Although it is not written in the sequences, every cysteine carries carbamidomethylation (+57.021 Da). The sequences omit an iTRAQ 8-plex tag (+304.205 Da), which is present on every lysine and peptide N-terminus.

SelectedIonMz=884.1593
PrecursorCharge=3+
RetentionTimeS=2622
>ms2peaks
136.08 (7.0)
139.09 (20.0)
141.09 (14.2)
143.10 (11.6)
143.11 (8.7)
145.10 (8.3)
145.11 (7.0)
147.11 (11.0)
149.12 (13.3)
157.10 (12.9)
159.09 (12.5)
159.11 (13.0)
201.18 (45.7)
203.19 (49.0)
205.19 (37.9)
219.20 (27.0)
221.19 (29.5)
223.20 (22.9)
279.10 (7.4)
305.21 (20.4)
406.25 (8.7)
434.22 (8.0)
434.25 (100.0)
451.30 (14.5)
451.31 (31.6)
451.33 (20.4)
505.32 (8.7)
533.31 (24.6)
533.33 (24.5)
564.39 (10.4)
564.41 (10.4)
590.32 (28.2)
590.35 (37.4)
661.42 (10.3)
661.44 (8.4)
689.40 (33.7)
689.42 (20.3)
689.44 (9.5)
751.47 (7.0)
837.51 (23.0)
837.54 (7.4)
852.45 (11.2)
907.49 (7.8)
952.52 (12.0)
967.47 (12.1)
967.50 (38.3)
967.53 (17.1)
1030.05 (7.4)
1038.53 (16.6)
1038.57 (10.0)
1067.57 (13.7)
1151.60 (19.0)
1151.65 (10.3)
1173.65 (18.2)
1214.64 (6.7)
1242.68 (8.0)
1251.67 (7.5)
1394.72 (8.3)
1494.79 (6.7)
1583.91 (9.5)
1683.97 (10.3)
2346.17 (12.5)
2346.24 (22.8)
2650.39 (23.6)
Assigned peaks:
* 451.31 = y1+ +K
* 564.41 = y2+ +L
* 837.51 = y4+ +SW
* 1067.57 = y6+ +DD
* 1683.97 = y9+ +ALK
* 434.25 = b1+ +E
* 533.33 = b2+ +V
* 590.35 = b3+ +G
* 689.42 = b4+ +V
* 967.50 = b6+ +YD
* 1038.53 = b7+ +A
* 1151.65 = b8+ +L
* 1583.91 = b9+ +K
* 907.49 = b11++ +DD
* 661.42 = a4+
* 136.08 = imm Y
* 159.09 = imm W
* 305.21 = cleaved tag
Top candidate: EVGVYDALKDDSWLK 0.99
Modifications: only the fixed ones
Theoretical neutral mass: 2649.4782 Da
Precursor error: -8.3 ppm
Share of listed intensity explained: 36%
Bond coverage: 11 of 14
Source protein: Malate dehydrogenase, cytoplasmic (MDH1, Q7YRU4)
Measured neutral mass: 2649.456 Da

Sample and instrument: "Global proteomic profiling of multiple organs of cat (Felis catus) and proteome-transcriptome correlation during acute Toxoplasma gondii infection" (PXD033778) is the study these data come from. This one is from Felis catus. Sample details: time: 7 days post-infection. The protease here was trypsin. MS used: TripleTOF 5600.